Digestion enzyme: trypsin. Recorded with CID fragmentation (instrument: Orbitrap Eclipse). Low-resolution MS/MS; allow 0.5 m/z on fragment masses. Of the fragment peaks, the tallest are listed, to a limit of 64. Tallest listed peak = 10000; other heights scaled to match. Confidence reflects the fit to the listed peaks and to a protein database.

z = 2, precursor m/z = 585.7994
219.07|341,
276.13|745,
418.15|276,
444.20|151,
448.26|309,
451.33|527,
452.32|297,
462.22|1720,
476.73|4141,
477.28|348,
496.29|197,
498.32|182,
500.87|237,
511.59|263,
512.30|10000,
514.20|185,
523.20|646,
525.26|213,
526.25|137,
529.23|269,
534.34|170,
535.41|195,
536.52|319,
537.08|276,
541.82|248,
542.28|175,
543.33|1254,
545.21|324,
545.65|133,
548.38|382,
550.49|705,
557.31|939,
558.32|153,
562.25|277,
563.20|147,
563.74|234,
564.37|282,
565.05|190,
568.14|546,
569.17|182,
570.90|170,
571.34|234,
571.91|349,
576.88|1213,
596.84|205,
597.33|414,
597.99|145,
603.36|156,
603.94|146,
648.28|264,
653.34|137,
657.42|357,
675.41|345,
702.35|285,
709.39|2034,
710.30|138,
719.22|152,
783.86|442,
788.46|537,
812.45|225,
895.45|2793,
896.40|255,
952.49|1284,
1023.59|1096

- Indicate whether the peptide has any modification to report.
  Yes, namely a TMTpro tag on the N-terminus.

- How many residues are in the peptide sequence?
  It contains 7 residues.

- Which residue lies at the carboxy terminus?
  That is glutamate (E).

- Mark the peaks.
  219.07 is y2+, 276.13 is y3+, 462.22 is y4+, 648.28 is y5+, 452.32 is b1+, 523.20 is b2+, 709.39 is b3+, 895.45 is b4+, 952.49 is b5+, 1023.59 is b6+, 576.88 is p-H2O++, 710.30 is b3+ M+1, 896.40 is b4+ M+1

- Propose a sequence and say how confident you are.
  {"(tmtpro)-FAWWGAE": 0.99}

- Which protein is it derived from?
  M20/M25/M40 family metallo-hydrolase (J4032_35675, A0ABY3WW61), residues 314 to 320 (other genes whose proteins hold it: 3).

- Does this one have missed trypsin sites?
  No.

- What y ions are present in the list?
  y2, y3, y4 and y5.

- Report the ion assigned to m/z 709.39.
  You are looking at b3+ at m/z 709.39, which corresponds to the first 3 residues (FAW), charge 1+.